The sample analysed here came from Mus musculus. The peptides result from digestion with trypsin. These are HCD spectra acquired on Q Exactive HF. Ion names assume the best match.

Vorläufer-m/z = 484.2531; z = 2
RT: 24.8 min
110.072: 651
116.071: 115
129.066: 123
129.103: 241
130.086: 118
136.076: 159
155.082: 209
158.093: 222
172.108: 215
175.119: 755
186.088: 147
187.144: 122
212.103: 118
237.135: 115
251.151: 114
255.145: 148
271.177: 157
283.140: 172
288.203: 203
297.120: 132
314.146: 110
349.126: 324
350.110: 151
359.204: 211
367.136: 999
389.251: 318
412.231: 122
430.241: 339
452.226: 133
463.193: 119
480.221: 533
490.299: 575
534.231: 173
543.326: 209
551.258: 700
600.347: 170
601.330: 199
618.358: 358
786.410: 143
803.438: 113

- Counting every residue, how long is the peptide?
  Its length is 10 residues.

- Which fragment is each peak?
  175.119 y(1)+ +R, 359.204 y(3)+ +SP, 430.241 y(4)+ +A, 543.326 y(5)+ +L, 297.120 b(4)+, 158.093 y(1)-NH3+, 255.145 y(2)-NH3+, 412.231 y(4)-H2O+, 155.082 a(2)+, 212.103 a(3)+, 186.088 int AGG, 314.146 int AGGQ

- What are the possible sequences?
  (pyro)-QAGGQLASPR
Certainty: 99%
Probably mixed in: DNHLAPGQQTTLR (3+), giving 288.203 y(2)+, 367.136 b(3)+, 389.251 y(3)+, 480.221 b(4)+, 490.299 y(4)+, 551.258 b(5)+, 618.358 y(5)+, 803.438 y(7)+